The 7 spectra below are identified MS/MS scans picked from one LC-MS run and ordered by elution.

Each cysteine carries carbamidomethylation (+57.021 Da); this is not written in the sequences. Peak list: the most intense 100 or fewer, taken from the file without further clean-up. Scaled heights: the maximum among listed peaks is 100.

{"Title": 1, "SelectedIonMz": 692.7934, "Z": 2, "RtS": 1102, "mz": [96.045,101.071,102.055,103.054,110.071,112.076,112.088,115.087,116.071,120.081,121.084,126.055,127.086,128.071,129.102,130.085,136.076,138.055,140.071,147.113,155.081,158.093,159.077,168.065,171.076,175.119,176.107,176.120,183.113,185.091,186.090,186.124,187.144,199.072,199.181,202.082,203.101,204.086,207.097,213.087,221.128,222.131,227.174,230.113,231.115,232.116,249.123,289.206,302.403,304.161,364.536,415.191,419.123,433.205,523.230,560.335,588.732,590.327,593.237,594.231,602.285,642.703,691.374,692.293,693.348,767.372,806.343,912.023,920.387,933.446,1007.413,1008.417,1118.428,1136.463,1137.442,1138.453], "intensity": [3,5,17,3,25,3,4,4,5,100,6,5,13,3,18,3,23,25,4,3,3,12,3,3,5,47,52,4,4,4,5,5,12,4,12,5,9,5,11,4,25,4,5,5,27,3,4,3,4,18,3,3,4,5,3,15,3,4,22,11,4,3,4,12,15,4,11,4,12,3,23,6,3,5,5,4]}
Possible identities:
1. FTESNNVCEER (almost certain, 99%)
Modified residues: only the fixed ones
Chemical formula: C55H85N17O23S
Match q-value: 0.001
Protein's organism: Vicugna pacos
Precursor neutral mass: 1383.572 Da
Order taken from the database: F1-T2, N6-V7
Fragment ions: 120.081 immonium F, 175.119 y1+, 231.115 b2-H2O+, 221.128 a2+, 1007.413 y8+, 593.237 y4+, 304.161 y2+, 102.055 immonium E, 920.387 y7+, 158.093 y1-NH3+, 806.343 y6+, 121.084 immonium F isotope, 1008.417 y8+ isotope, 202.082 internal SN, 433.205 y3+, 1136.463 y9+, 176.120 y1+ isotope, 249.123 b2+, 419.123 internal CEE, 112.088 immonium R-NH3, 222.131 a2+ isotope, 232.116 b2-H2O+ isotope, 415.191 y3-H2O+

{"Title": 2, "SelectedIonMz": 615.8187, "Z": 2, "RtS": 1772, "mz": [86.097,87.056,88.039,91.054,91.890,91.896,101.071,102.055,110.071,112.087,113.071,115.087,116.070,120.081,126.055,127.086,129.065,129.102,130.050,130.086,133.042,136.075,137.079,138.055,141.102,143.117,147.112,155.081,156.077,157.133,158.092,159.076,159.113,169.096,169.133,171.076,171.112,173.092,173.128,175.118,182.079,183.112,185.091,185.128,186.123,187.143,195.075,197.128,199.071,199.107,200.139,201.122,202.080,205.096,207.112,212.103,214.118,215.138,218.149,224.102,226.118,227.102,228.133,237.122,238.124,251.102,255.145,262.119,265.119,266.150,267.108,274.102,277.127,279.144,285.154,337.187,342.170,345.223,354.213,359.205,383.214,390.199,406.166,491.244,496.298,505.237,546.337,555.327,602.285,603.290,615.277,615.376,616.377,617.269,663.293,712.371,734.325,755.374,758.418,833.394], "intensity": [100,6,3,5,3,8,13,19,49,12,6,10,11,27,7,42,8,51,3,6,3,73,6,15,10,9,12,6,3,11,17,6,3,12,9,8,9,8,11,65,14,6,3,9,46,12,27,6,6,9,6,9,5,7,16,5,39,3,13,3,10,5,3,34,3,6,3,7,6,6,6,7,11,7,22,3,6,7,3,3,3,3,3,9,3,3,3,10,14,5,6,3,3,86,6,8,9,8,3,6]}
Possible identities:
1. NVALVAGDTGDAK (almost certain, 99%)
Modified residues: none
Chemical formula: C51H87N15O20
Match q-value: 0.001
Protein's organism: Vicugna pacos
Precursor neutral mass: 1229.623 Da
Order taken from the database: N1-V2, G7-D8, G10-D11
Fragment ions: 86.097 immonium L/I, 129.102 y1-H2O+, 186.123 a2+, 214.118 b2+, 285.154 b3+, 218.149 y2+, 147.112 y1+, 491.244 y5+, 734.325 y8+, 201.122 y2-NH3+, 274.102 internal GDT, 130.086 y1-NH3+, 87.056 a1+, 663.293 y7+, 833.394 y9+, 200.139 y2-H2O+, 390.199 y4+, 228.133 internal VAG, 88.039 immonium D

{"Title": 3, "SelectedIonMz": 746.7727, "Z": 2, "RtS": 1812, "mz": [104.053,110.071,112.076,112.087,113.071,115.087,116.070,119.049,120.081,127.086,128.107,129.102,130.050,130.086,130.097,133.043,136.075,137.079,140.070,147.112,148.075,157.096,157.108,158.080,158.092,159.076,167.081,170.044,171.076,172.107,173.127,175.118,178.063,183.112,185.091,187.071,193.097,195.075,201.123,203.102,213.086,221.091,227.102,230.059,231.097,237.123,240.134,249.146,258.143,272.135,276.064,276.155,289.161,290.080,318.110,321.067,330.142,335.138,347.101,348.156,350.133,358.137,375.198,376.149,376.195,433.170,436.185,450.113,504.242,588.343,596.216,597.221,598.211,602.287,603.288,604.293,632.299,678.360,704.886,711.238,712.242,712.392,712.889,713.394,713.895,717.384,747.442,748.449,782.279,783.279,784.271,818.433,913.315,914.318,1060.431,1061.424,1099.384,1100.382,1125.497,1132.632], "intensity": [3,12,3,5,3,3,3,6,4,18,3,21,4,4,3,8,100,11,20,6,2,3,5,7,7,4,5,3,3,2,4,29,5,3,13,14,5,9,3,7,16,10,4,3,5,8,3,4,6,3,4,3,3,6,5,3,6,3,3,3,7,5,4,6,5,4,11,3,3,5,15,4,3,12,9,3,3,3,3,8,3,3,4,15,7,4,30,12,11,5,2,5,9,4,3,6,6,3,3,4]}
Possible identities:
1. ETYGEMADCCEK (almost certain, 99%)
Modified residues: only the fixed ones
Chemical formula: C58H89N15O25S3
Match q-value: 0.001
Protein's organism: Vicugna pacos
Precursor neutral mass: 1491.531 Da
Order taken from the database: E1-T2, G4-E5
Fragment ions: 136.075 immonium Y, 129.102 y1-H2O+, 213.086 b2-H2O+, 596.216 y4+, 782.279 y6+, 137.079 immonium Y isotope, 436.185 y3+, 913.315 y7+, 133.043 immonium C(cam), 711.238 y5+, 203.102 a2+, 350.133 internal YGE, 258.143 y2-H2O+, 147.112 y1+, 376.149 b3-H2O+, 1099.384 y9+, 318.110 internal GEM, 783.279 y6+ isotope, 231.097 b2+, 914.318 y7+ isotope, 130.086 y1-NH3+, 597.221 y4+ isotope, 433.170 b4-H2O+, 104.053 immonium M, 347.101 internal ADC, 712.242 y5+ isotope, 450.113 internal CCE, 276.155 y2+, 1100.382 y9+ isotope

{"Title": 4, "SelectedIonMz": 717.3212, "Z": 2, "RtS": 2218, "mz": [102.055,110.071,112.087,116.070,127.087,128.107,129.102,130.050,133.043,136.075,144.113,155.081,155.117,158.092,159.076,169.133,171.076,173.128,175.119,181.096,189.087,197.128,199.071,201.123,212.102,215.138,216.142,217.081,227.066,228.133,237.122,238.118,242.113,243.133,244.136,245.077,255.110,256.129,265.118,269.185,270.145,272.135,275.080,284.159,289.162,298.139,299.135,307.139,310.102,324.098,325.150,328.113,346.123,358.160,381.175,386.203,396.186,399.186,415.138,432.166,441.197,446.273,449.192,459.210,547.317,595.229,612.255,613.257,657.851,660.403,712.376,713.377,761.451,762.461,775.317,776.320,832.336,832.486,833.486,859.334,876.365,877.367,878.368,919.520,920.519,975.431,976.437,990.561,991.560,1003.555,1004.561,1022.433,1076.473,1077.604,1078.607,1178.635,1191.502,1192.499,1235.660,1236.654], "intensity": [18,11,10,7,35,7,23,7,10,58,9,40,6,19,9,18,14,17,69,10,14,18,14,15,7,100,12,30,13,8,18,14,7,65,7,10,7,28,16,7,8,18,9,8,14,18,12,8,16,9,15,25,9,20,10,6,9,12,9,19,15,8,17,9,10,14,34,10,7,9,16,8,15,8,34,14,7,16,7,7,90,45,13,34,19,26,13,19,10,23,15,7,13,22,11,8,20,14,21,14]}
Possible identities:
1. LEDTVTYYCNR (almost certain, 99%)
Modified residues: only the fixed ones
Chemical formula: C61H92N16O22S
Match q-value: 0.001
Protein's organism: Vicugna pacos
Precursor neutral mass: 1432.628 Da
Order taken from the database: L1-E2
Fragment ions: 215.138 a2+, 876.365 y6+, 175.119 y1+, 243.133 b2+, 136.075 immonium Y, 877.367 y6+ isotope, 775.317 y5+, 612.255 y4+, 217.081 internal DT, 975.431 y7+, 328.113 internal EDT-H2O, 358.160 b3+, 1191.502 y9+, 432.166 y3-NH3+, 158.092 y1-NH3+, 237.122 internal TY-CO, 102.055 immonium E, 272.135 y2-NH3+, 173.128 internal TV-CO, 449.192 y3+, 265.118 internal TY, 441.197 b4-H2O+, 201.123 internal TV, 189.087 internal DT-CO, 776.320 y5+ isotope, 1192.499 y9+ isotope, 289.162 y2+, 595.229 y4-NH3+, 199.071 internal DT-H2O, 1076.473 y8+, 878.368 y6+ 2nd isotope, 976.437 y7+ isotope, 227.066 internal ED-H2O, 216.142 a2+ isotope, 112.087 immonium R-NH3, 613.257 y4+ isotope, 133.043 immonium C(cam), 245.077 internal ED, 324.098 internal YC, 459.210 b4+, 346.123 internal EDT, 275.080 internal CN, 244.136 b2+ isotope, 859.334 y6-NH3+

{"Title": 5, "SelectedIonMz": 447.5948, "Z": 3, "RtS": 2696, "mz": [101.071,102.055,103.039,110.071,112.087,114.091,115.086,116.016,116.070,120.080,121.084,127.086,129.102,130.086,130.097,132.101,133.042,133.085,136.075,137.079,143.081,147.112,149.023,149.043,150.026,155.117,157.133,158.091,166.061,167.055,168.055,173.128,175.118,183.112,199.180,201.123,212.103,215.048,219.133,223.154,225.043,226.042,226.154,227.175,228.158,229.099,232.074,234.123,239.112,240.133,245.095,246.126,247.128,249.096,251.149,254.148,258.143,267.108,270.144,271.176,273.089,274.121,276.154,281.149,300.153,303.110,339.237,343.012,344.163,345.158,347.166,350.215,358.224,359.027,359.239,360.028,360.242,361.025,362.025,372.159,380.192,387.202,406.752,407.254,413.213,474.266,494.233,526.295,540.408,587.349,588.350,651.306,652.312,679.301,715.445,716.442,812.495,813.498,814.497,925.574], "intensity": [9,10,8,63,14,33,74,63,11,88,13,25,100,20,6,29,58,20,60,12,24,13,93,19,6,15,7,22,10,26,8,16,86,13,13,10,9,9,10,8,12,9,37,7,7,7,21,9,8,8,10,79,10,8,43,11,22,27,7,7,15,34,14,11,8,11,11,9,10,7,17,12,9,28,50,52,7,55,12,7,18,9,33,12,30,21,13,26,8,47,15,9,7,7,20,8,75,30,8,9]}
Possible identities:
1. AACLLPKIDALR (almost certain, 99%)
Modified residues: only the fixed ones
Chemical formula: C59H105N17O16S
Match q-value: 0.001
Protein's organism: Vicugna pacos
Precursor neutral mass: 1339.763 Da
Order taken from the database: A10-L11
Fragment ions: 175.118 y1+, 812.495 y7+, 115.086 a2+, 133.042 immonium C(cam), 359.239 y3+, 587.349 y5+, 406.752 y7++, 813.498 y7+ isotope, 143.081 b2+, 158.091 y1-NH3+, 474.266 y4+, 715.445 y6+, 588.350 y5+ isotope, 112.087 immonium R-NH3, 407.254 y7++ isotope, 339.237 internal LPK, 303.110 b3+, 358.224 y6++, 387.202 internal CLL, 925.574 y8+, 814.497 y7+ 2nd isotope, 300.153 internal IDA, 271.176 y2-NH3+, 345.158 internal ACL, 360.242 y3+ isotope

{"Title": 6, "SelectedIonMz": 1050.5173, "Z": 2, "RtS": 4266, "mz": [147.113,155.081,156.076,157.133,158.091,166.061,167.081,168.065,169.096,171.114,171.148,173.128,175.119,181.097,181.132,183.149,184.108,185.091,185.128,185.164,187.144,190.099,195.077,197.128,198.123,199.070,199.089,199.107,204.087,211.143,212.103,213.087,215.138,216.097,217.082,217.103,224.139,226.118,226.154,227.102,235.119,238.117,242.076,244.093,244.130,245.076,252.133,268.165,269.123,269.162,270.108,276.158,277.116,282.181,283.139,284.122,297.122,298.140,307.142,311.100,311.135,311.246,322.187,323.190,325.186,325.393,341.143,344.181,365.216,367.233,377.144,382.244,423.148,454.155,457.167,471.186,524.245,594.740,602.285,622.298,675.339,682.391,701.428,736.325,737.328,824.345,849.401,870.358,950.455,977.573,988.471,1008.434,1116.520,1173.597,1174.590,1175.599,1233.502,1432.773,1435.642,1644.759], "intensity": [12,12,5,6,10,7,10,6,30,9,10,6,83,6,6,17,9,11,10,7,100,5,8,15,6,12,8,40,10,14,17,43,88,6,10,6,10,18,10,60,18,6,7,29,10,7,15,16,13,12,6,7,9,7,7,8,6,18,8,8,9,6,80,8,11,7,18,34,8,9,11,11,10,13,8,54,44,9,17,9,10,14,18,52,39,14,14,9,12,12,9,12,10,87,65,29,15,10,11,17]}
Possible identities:
1. TLEIPGNSDPNIIPDSDFR (highly likely, 90%)
Modified residues: none
Chemical formula: C91H142N24O33
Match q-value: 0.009
Protein's organism: Vicugna pacos
Precursor neutral mass: 2099.020 Da
Order taken from the database: T1-L2, I4-D9, P10-I12, P14-D15, S16-D17
Fragment ions: 187.144 a2+, 215.138 b2+, 1173.597 y10+, 175.119 y1+, 322.187 y2+, 1174.590 y10+ isotope, 471.186 internal PGNSD, 736.325 y6+, 524.245 y4+, 737.328 y6+ isotope, 344.181 b3+, 1175.599 y10+ 2nd isotope, 268.165 internal IPG, 197.128 b2-H2O+, 849.401 y7+, 269.123 internal PGN, 325.186 internal PNI, 158.091 y1-NH3+, 323.190 y2+ isotope

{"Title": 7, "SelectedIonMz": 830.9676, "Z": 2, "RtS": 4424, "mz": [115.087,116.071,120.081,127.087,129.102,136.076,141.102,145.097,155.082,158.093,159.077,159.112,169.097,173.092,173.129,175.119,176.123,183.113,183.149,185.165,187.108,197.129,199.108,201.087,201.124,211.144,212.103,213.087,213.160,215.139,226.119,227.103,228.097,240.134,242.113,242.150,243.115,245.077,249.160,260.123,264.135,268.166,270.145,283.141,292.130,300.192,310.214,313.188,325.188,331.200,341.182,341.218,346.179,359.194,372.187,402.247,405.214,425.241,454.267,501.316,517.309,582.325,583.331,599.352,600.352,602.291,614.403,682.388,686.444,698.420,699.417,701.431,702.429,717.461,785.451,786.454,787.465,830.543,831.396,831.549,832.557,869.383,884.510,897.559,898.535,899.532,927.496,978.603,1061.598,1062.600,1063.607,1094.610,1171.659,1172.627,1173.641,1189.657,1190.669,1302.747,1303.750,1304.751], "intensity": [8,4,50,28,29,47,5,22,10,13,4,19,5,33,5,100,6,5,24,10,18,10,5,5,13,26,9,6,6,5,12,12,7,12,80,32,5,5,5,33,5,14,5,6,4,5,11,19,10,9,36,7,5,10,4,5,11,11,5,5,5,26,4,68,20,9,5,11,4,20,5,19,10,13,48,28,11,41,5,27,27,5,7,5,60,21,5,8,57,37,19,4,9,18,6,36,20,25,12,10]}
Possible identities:
1. TASVLQYLSVPLVDR (almost certain, 99%)
Modified residues: none
Chemical formula: C75H125N19O23
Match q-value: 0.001
Protein's organism: Vicugna pacos
Precursor neutral mass: 1659.921 Da
Order taken from the database: T1-A2, P11-D14
Fragment ions: 175.119 y1+, 242.113 b3-H2O+, 599.352 y5+, 898.535 y8+, 1061.598 y9+, 785.451 y7+, 136.076 immonium Y, 1062.600 y9+ isotope, 1189.657 y10+, 341.182 b4-H2O+, 173.092 b2+, 260.123 b3+, 242.150 internal LQ, 786.454 y7+ isotope, 211.144 internal PL, 582.325 b6-H2O+, 1302.747 y11+, 183.149 internal PL-CO, 145.097 a2+, 899.532 y8+ isotope, 600.352 y5+ isotope, 698.420 y6+, 1190.669 y10+ isotope, 159.112 internal SV-CO, 1063.607 y9+ 2nd isotope, 187.108 internal SV, 1172.627 y10-NH3+, 158.093 y1-NH3+, 201.124 internal LS, 1303.750 y11+ isotope, 405.214 internal LQY, 310.214 internal VPL, 425.241 internal PLVD, 197.129 internal VP, 1304.751 y11+ 2nd isotope, 185.165 internal VL-CO, 155.082 b2-H2O+, 359.194 b4+, 331.200 a4+, 341.218 internal VLQ, 176.123 y1+ isotope, 213.160 internal VL, 454.267 b5-H2O+, 173.129 internal LS-CO, 183.113 internal LS-H2O, 300.192 internal SVL, 243.115 b3-H2O+ isotope, 169.097 internal SV-H2O, 264.135 internal QY-CO, 372.187 y3-NH3+, 583.331 b6-H2O+ isotope, 159.077 internal AS, 292.130 internal QY

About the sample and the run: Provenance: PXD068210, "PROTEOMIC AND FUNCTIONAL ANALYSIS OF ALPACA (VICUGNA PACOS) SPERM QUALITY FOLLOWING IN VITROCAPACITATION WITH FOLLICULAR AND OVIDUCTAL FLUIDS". This sample is of Vicugna pacos origin. The study asks how follicular fluid and oviductal fluid from the peri-ovulatory female tract shape alpaca sperm capacitation. Pooled sperm were incubated in Fert-TALP alone or with 20% follicular or oviductal fluid, and sperm function and proteomes were compared. The fluids themselves were also profiled. The runs here are duplicate injections of pooled follicular fluid. Sample conditions: material: follicular fluid; time: preovulatory (7-9 mm follicles). The peptides come from proteins digested with trypsin. Peptides were fragmented with HCD and the spectra were recorded on Q Exactive.